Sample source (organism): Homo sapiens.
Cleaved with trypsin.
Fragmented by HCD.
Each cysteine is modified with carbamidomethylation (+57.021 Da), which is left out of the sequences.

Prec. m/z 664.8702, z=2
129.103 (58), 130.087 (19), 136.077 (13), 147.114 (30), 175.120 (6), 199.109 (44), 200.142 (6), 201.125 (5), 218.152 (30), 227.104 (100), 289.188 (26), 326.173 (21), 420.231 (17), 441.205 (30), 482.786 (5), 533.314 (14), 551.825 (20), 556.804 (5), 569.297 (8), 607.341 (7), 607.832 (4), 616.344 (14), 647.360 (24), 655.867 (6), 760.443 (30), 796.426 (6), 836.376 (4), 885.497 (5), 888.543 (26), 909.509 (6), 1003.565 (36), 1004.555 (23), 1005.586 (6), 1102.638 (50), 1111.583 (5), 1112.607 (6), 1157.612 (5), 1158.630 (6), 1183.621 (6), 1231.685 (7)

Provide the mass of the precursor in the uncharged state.
A neutral mass of 1327.726 Da follows from (m/z − 1.00728) × 2.

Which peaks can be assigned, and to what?
147.114 y1, 218.152 y2, 289.188 y3, 420.231 y4, 533.314 y5, 647.360 y6, 760.443 y7, 888.543 y8, 1003.565 y9, 1102.638 y10, 551.825 y10^2, 1231.685 y11, 616.344 y11^2, 227.104 b2, 326.173 b3, 441.205 b4, 569.297 b5, 796.426 b7, 909.509 b8, 1111.583 b10, 129.103 y1-18, 130.087 y1-17, 200.142 y2-18, 201.125 y2-17, 607.341 y11-18^2, 607.832 y11-17^2, 199.109 a2, 655.867 p-18^2

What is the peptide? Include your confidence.
PEVDKLNIMAAK
Probability correct: 0.99

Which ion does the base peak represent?
m/z 227.104 represents b2, namely the first 2 residues (PE), charge 1+.

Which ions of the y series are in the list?
y1, y2, y3, y4, y5, y6, y7, y8, y9, y10 and y11.

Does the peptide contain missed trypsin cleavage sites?
1 in total, after K5.